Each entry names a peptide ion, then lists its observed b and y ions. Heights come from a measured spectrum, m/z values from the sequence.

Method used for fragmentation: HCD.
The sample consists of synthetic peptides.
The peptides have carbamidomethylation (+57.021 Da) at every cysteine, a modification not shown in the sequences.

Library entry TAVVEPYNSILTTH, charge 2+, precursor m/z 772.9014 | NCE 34
156.077 260 y1
173.092 999 b2
257.124 150 y2
272.160 909 b3
358.172 200 y3
371.229 130 b4
471.256 260 y4
500.271 20 b5
523.269 90 y9(2+)
584.340 50 y5
671.372 80 y6
785.415 70 y7
948.479 40 y8
1045.531 260 y9
1174.574 60 y10
1273.642 50 y11

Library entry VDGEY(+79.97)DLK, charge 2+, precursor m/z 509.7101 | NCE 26
147.113 70 y1
215.103 400 b2
260.197 260 y2
272.124 30 b3
375.224 20 y3
401.167 20 b4
402.662 80 y6(2+)
460.176 110 y7(2+)
618.253 180 y4
747.296 50 y5
759.223 90 b6
804.318 999 y6
919.344 889 y7

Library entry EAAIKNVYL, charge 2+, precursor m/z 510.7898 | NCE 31
132.102 999 y1
201.087 324 b2
272.124 283 b3
295.165 661 y2
385.208 95 b4
513.303 81 b5
627.346 270 b6
636.372 405 y5
726.414 797 b7
749.456 162 y6
820.493 230 y7
889.478 108 b8

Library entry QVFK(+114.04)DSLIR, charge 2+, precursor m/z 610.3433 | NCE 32
175.119 330 y1
228.134 150 b2
288.203 110 y2
375.203 30 b3
401.287 60 y3
423.246 120 y6(2+)
488.319 480 y4
496.780 400 y7(2+)
546.314 30 y8(2+)
603.346 949 y5
845.484 400 y6
992.552 999 y7
1091.621 70 y8

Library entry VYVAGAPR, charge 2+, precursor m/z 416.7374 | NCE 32
175.119 70 y1
263.139 480 b2
272.172 70 y2
343.209 20 y3
362.207 40 b3
400.230 350 y4
471.267 849 y5
570.336 999 y6
733.399 170 y7

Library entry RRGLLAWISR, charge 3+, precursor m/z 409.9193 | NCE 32
157.108 120 b2(2+)
175.119 849 y1
185.619 120 b3(2+)
242.161 100 b4(2+)
262.151 370 y2
281.161 50 y4(2+)
298.703 120 b5(2+)
334.222 360 b6(2+)
375.235 989 y3
427.261 799 b7(2+)
483.315 50 b4
483.803 280 b8(2+)
527.319 170 b9(2+)
536.325 210 y9(2+)
561.314 999 y4
596.399 50 b5
632.352 859 y5
667.436 150 b6
745.436 130 y6
853.516 150 b7
858.520 80 y7
915.541 120 y8

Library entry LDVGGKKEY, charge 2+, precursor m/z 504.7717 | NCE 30
182.081 100 y1
229.118 509 b2
328.187 50 b3
341.182 130 y6(2+)
390.716 999 y7(2+)
414.235 120 b8(2+)
439.219 100 y3
448.230 430 y8(2+)
567.314 30 y4
624.335 100 y5
681.357 659 y6
698.420 50 b7
780.425 370 y7
827.462 70 b8
895.452 240 y8

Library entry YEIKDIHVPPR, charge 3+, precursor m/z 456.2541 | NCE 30
175.119 250 y1
185.116 20 y3(2+)
234.650 20 y4(2+)
272.172 90 y2
293.113 280 b2
303.180 100 y5(2+)
359.722 100 y6(2+)
369.224 999 y3
417.235 70 y7(2+)
450.235 200 b7(2+)
468.293 350 y4
481.283 220 y8(2+)
534.292 20 b4
537.825 170 y9(2+)
602.346 50 y10(2+)
605.352 140 y5
649.319 140 b5
718.436 60 y6
762.403 60 b6
833.463 110 y7
899.462 130 b7
961.558 20 y8